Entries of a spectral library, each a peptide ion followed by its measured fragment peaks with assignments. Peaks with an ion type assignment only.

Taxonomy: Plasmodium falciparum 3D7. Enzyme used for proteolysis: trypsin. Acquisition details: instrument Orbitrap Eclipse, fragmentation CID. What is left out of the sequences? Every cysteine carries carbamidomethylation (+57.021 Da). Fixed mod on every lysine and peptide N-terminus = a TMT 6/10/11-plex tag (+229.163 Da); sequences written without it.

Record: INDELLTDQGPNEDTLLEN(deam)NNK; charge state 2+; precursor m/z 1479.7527
(490.3188,33) y2
(572.3245,30) b3
(604.3621,29) y3
(701.3679,20) b4
(719.3893,20) y4
(814.4518,20) b5
(848.4325,11) y5
(927.5358,23) b6
(961.5172,13) y6
(1010.5728,6) b7-H2O
(1028.5834,13) b7
(1074.5999,7) y7
(1125.6006,6) b8-H2O
(1126.5966,9) b8-H2O isotope
(1143.6110,100) b8
(1158.6295,5) y8-NH3
(1175.6483,37) y8
(1271.6696,24) b9
(1290.6780,10) y9
(1328.6913,15) b10
(1401.7007,7) y10-H2O
(1630.8146,13) y12
(1631.8169,15) y12 isotope
(1668.8280,9) b13
(1669.8269,15) y13-H2O
(1687.8363,23) y13
(1688.8385,29) y13 isotope
(1766.8386,6) b14-NH3
(1783.8567,27) b14
(1784.8585,44) b14 isotope
(1797.8794,9) y14-H2O
(1798.8718,49) y14-NH3
(1799.8704,65) y14-NH3 isotope
(1815.8953,15) y14
(1816.8975,27) y14 isotope
(1930.9250,8) y15
(1931.9254,18) y15 isotope
(1997.9851,5) b16
How sure: 95%